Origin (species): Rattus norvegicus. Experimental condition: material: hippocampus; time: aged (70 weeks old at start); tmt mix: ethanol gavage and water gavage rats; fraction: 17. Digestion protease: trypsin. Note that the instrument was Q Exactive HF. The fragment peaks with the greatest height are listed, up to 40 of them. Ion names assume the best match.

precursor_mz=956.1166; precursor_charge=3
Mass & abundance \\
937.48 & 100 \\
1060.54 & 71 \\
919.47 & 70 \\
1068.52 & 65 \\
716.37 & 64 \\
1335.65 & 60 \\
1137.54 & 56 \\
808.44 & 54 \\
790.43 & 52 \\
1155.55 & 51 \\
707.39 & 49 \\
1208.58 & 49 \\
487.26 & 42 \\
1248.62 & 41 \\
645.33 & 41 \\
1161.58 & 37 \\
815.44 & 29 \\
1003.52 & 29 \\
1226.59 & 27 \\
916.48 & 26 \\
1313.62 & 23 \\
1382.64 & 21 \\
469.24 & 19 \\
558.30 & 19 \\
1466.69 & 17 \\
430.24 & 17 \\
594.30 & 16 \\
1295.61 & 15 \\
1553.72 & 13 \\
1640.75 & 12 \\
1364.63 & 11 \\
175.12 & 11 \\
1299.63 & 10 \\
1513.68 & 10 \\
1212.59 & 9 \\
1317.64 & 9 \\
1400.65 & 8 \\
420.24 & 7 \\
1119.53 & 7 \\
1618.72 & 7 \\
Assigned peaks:
175.12 y1+ +R
430.24 y4+ +PSA
487.26 y5+ +G
558.30 y6+ +A
645.33 y7+ +S
716.37 y8+ +A
815.44 y9+ +V
916.48 y10+ +T
1003.52 y11+ +S
1060.54 y12+ +G
1161.58 y13+ +T
1248.62 y14+ +S
1335.65 y15+ +S
1466.69 y16+ +M
1553.72 y17+ +S
1640.75 y18+ +S
420.24 b1+ +(+304.21)-D
594.30 b3+ +SS
707.39 b4+ +L
808.44 b5+ +T
937.48 b6+ +E
1068.52 b7+ +M
1155.55 b8+ +S
1226.59 b9+ +A
1313.62 b10+ +S
1400.65 b11+ +S
1618.72 b13+ +MS
1317.64 y15-H2O+
790.43 b5-H2O+
919.47 b6-H2O+
1137.54 b8-H2O+
1208.58 b9-H2O+
1295.61 b10-H2O+
1382.64 b11-H2O+
1513.68 b12-H2O+
Leading candidate: (+304.21)-DSSLTEMSASSMSSTGSTVASAGPSAR
Estimated probability: 99%
Chemical formula: C107[13C]7H193N31[15N]2O48S2; Monoisotopic mass: 2865.3293 Da; Precursor mass error: -0.5 ppm; Matched intensity: 96%; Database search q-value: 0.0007; Source protein: Serine/threonine-protein kinase MARK1 (Mark1, O08678); Species: Rattus norvegicus; Observed mass: 2865.328 Da; Order not shown by the fragments: P24-A26